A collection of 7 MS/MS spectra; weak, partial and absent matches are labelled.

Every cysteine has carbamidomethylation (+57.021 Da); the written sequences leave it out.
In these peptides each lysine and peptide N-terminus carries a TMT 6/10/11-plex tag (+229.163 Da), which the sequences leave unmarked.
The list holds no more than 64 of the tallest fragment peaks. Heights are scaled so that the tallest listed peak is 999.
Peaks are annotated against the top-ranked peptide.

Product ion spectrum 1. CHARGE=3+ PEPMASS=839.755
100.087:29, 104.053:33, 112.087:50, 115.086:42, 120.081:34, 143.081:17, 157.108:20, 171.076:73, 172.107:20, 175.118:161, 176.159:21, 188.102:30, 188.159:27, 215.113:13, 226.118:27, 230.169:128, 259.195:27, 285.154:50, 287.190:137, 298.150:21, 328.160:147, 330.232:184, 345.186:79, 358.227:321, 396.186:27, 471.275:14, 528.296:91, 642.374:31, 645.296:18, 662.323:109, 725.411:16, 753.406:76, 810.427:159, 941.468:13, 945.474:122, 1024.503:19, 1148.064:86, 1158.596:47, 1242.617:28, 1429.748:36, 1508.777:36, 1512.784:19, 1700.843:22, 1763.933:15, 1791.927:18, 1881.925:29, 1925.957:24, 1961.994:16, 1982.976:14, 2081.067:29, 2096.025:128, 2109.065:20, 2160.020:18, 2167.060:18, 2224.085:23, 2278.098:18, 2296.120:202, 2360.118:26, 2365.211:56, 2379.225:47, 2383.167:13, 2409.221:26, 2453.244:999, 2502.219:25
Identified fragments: 175.12 -> y1 +R; 345.19 -> y3 +P[Oxidation]G; 662.32 -> y6 +P[Oxidation]GF; 945.47 -> y9 +P[Oxidation]GL; 1158.60 -> y11 +GR; 1429.75 -> y14 +GLT; 2160.02 -> y21; 287.19 -> b1 +G; 358.23 -> b2 +A; 471.28 -> b3 +P[Oxidation]; 528.30 -> b4 +G; 753.41 -> b6 +PQ; 810.43 -> b7 +G; 941.47 -> b8 +M; 157.11 -> y1-H2O; 215.11 -> y2-NH3; 328.16 -> y3-NH3; 645.30 -> y6-NH3; 1242.62 -> y12-NH3; 1512.78 -> y15-CH4SO; 1700.84 -> y17-CH4SO; 1925.96 -> y19-CH4SO; 1982.98 -> y20-CH4SO; 2096.03 -> y21-CH4SO; 2167.06 -> y22-CH4SO; 1024.50 -> b9-CH4SO; 1508.78 -> b14-CH4SO; 1791.93 -> b17-CH4SO; 1961.99 -> b19-CH4SO; 2109.07 -> b20-CH4SO; 259.20 -> a1; 330.23 -> a2; 725.41 -> a6; 143.08 -> internal P[Oxidation]G-CO; 171.08 -> internal P[Oxidation]G; 226.12 -> internal PQ; 396.19 -> internal P[Oxidation]GPQ; 104.05 -> M immonium; 112.09 -> R-NH3 immonium; 120.08 -> F immonium; 230.17 -> cleaved tag
Top candidate: GAP[Oxidation]GPQGMM[Oxidation]GLTGRP[Oxidation]GLP[Oxidation]GFP[Oxidation]GR
Est. probability: 70%
Other contenders: none

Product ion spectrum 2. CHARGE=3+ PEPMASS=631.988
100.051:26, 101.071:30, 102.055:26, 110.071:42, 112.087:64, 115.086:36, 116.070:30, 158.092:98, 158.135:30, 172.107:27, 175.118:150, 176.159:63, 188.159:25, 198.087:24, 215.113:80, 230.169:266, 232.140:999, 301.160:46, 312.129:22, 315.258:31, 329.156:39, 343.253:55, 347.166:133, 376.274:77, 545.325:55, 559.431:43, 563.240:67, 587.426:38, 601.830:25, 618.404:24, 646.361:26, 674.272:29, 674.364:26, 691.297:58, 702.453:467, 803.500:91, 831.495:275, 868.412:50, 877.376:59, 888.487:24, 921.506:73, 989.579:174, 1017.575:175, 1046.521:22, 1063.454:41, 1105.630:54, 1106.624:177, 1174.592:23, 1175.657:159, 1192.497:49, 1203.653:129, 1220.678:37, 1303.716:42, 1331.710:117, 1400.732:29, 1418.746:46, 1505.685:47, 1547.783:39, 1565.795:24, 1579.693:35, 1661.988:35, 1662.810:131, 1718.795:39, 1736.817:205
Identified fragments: 175.12 -> y1 +R; 232.14 -> y2 +G; 347.17 -> y3 +N[Deamidated]; 563.24 -> y5 +SE; 691.30 -> y6 +Q; 877.38 -> y7 +W; 1063.45 -> y8 +W; 1192.50 -> y9 +E; 587.43 -> b1 +K; 702.45 -> b2 +D; 831.50 -> b3 +E; 1017.58 -> b4 +W; 1203.65 -> b5 +W; 1331.71 -> b6 +Q; 1418.75 -> b7 +S; 1547.78 -> b8 +E; 1662.81 -> b9 +N[Deamidated]; 158.09 -> y1-NH3; 215.11 -> y2-NH3; 329.16 -> y3-H2O; 674.27 -> y6-NH3; 1400.73 -> b7-H2O; 559.43 -> a1; 803.50 -> a3; 989.58 -> a4; 1175.66 -> a5; 1303.72 -> a6; 101.07 -> Q immonium; 102.06 -> E immonium; 112.09 -> R-NH3 immonium; 230.17 -> cleaved tag
Top candidate: KDEWWQSEN[Deamidated]GR
Est. probability: 99%
Other contenders: none

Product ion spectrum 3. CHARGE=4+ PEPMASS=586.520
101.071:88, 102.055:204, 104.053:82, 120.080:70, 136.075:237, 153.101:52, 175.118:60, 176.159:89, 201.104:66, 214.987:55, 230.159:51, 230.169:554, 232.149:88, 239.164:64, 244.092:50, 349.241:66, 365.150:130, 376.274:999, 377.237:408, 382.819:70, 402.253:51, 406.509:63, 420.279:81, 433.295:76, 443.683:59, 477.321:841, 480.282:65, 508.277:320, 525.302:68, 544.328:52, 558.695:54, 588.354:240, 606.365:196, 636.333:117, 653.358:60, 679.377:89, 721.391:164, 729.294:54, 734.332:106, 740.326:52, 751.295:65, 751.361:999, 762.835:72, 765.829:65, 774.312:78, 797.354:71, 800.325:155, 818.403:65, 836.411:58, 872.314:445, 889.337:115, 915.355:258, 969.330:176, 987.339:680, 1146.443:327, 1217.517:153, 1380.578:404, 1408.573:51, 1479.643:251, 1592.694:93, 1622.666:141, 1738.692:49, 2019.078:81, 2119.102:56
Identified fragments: 376.27 -> y1 +K; 477.32 -> y2 +T; 239.16 -> y2^2; 606.37 -> y3 +E; 721.39 -> y4 +D; 836.41 -> y5 +D; 1592.69 -> y11; 377.24 -> b1 +F; 508.28 -> b2 +M; 636.33 -> b3 +Q; 751.36 -> b4 +D; 1146.44 -> b7 +PME[Cation:Ca]; 1408.57 -> b9 +VY; 1622.67 -> b11 +VD; 230.16 -> y2-H2O^2; 588.35 -> y3-H2O; 818.40 -> y5-H2O; 734.33 -> b4-NH3; 349.24 -> a1; 480.28 -> a2; 1380.58 -> a9; 244.09 -> internal QD; 101.07 -> Q immonium; 102.06 -> E immonium; 104.05 -> M immonium; 120.08 -> F immonium; 136.08 -> Y immonium; 230.17 -> cleaved tag
Top candidate: FMQDPMEVYVDDETK + a calcium ion in place of two protons (+37.947 Da) (site open)
Est. probability: 90%
Other contenders: none

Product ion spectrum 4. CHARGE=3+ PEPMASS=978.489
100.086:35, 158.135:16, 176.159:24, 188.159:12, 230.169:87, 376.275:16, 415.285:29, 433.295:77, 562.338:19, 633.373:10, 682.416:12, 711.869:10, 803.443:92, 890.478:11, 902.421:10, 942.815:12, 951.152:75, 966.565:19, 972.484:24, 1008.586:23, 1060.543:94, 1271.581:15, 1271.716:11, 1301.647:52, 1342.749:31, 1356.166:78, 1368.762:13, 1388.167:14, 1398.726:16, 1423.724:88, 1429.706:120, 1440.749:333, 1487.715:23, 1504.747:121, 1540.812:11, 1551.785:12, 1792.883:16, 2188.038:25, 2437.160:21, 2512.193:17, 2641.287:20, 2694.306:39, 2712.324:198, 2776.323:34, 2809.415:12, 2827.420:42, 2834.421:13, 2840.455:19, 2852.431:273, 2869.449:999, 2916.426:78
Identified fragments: 376.28 -> y1 +K; 433.30 -> y2 +G; 562.34 -> y3 +E; 633.37 -> y4 +A; 803.44 -> y6 +P[Oxidation]G; 890.48 -> y7 +S; 1060.54 -> y9 +P[Oxidation]G; 1301.65 -> y12 +P[Oxidation]GA; 1429.71 -> y14 +GA; 2188.04 -> y21; 1504.75 -> b12; 415.29 -> y2-H2O; 682.42 -> b5-CH4SO; 1008.59 -> b8-CH4SO; 1440.75 -> b12-CH4SO; 1487.72 -> b12-NH3; 2437.16 -> b24-CH4SO; 972.48 -> precursor-H2O^3; 230.17 -> cleaved tag
Top candidate: GM[Oxidation]VGRP[Oxidation]GRP[Oxidation]GFDGAP[Oxidation]GAP[Oxidation]GSP[Oxidation]GAEGK
Est. probability: 35%
Other contenders: none

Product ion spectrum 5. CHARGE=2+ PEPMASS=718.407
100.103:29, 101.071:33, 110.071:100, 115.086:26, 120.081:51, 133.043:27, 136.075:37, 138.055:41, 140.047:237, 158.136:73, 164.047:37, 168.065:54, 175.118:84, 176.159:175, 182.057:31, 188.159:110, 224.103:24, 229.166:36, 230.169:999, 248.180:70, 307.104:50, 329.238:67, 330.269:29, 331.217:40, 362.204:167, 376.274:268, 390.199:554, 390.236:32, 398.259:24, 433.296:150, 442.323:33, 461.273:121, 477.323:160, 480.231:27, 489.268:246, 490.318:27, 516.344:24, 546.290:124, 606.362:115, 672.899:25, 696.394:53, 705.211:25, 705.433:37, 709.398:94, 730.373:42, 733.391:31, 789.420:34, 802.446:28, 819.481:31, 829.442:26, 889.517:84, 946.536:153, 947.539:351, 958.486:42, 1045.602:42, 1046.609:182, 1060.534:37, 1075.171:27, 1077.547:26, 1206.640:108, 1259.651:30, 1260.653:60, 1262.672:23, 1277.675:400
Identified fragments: 376.27 -> y1 +K; 477.32 -> y2 +T; 606.36 -> y3 +E; 705.43 -> y4 +V; 889.52 -> y6 +PS; 946.54 -> y7 +G; 1045.60 -> y8 +V; 390.20 -> b1 +C; 489.27 -> b2 +V; 546.29 -> b3 +G; 730.37 -> b5 +PS; 829.44 -> b6 +V; 958.49 -> b7 +E; 362.20 -> a1; 461.27 -> a2; 133.04 -> C(cam) immonium; 230.17 -> cleaved tag; 947.54 -> y7 13C; 1046.61 -> y8 13C
Top candidate: CVGPSVETK with an M+1 precursor
Est. probability: 99%
Other contenders: none

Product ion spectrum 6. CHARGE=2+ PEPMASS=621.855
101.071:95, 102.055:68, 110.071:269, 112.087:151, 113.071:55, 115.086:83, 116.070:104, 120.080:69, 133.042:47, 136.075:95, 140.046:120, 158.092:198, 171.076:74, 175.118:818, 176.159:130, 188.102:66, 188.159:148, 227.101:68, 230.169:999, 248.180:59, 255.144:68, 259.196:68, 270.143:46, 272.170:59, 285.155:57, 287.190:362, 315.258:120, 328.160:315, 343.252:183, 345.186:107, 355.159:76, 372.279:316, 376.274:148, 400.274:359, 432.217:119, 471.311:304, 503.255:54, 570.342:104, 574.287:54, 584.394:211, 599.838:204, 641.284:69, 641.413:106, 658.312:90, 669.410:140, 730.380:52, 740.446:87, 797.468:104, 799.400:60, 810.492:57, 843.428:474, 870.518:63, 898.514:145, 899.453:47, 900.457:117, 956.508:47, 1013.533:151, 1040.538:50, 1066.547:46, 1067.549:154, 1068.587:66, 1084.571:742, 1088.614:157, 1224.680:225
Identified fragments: 175.12 -> y1 +R; 432.22 -> y3 +QE; 658.31 -> y5 +PE; 899.45 -> y7 +QL; 343.25 -> b1 +L; 471.31 -> b2 +Q; 584.39 -> b3 +L; 810.49 -> b5 +PE; 158.09 -> y1-NH3; 641.28 -> y5-NH3; 315.26 -> a1; 355.16 -> internal PEQ; 101.07 -> Q immonium; 102.06 -> E immonium; 112.09 -> R-NH3 immonium; 230.17 -> cleaved tag; 900.46 -> y7 13C
Top candidate: LQLPEQER with an M+1 precursor
Est. probability: 95%
Other contenders: none

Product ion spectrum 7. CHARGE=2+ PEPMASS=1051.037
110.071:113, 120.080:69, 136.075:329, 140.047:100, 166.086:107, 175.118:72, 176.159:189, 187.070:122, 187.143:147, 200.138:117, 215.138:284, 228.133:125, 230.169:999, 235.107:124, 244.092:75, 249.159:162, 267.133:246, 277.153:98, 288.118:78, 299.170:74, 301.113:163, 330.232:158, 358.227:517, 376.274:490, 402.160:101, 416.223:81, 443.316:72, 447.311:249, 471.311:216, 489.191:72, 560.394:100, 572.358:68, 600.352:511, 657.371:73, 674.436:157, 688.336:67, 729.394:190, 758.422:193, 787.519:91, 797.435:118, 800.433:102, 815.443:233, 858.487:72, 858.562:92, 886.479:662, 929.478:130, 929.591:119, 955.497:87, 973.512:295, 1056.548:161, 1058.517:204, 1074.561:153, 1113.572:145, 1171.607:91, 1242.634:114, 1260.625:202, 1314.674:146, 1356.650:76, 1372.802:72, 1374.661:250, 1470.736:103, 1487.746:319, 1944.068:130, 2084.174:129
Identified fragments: 166.09 -> y1 +F; 267.13 -> y2 +T; 600.35 -> b3 +ELQ; 657.37 -> b4 +G; 758.42 -> b5 +T; 815.44 -> b6 +G; 886.48 -> b7 +A; 973.51 -> b8 +S; 1074.56 -> b9 +T; 1260.63 -> b11 +GE; 1374.66 -> b12 +N; 1487.75 -> b13 +I; 797.44 -> b6-H2O; 955.50 -> b8-H2O; 1056.55 -> b9-H2O; 1113.57 -> b10-H2O; 1356.65 -> b12-H2O; 572.36 -> a3; 858.49 -> a7; 288.12 -> internal TGE; 299.17 -> internal LQG; 301.11 -> internal GEN; 402.16 -> internal TGEN; 120.08 -> F immonium; 136.08 -> Y immonium; 230.17 -> cleaved tag
Top candidate: ELQGTGASTGENIAYITF
Est. probability: 99%
Other contenders: none

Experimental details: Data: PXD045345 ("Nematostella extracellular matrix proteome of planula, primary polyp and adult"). The origin of the sample is Nematostella vectensis. Protein cleavage by trypsin. Acquired on Q Exactive.